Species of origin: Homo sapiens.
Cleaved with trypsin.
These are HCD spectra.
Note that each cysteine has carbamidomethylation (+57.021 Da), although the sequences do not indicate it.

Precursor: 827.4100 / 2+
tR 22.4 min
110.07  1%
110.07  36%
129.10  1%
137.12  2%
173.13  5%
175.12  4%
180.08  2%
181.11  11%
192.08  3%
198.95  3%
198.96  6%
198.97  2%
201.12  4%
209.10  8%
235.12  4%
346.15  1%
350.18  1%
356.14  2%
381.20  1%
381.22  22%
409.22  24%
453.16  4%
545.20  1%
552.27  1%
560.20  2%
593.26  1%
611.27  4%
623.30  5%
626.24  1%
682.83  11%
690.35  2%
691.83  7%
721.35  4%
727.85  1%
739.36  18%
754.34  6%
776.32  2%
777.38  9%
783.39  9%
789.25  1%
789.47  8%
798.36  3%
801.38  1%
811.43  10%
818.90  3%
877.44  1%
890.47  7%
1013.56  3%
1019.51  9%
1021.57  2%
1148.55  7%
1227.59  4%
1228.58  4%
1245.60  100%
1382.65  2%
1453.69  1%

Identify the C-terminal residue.
Arginine, symbol R.

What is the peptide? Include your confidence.
SIAHPEEISSNSQVR (99%)

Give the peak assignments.
1245.60 [y11] | 110.07 [imm(H)] | 409.22 [b4] | 381.22 [a4] | 682.83 [y12-H2O++] | 181.11 [int. AH-CO] | 1019.51 [y9] | 777.38 [y7] | 209.10 [int. AH] | 1148.55 [y10] | 890.47 [y8] | 691.83 [y12++] | 623.30 [y11++] | 173.13 [a2] | 175.12 [y1] | 235.12 [int. HP] | 1228.58 [y11-NH3] | 201.12 [b2] | 1227.59 [y11-H2O] | 818.90 [p-NH3++] | 356.14 [int. PEE] | 690.35 [y6] | 1382.65 [y12] | 1453.69 [y13] | 877.44 [b8]

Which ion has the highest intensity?
Identity of m/z 1245.60: y11 - the last 11 residues (PEEISSNSQVR), charge 1+.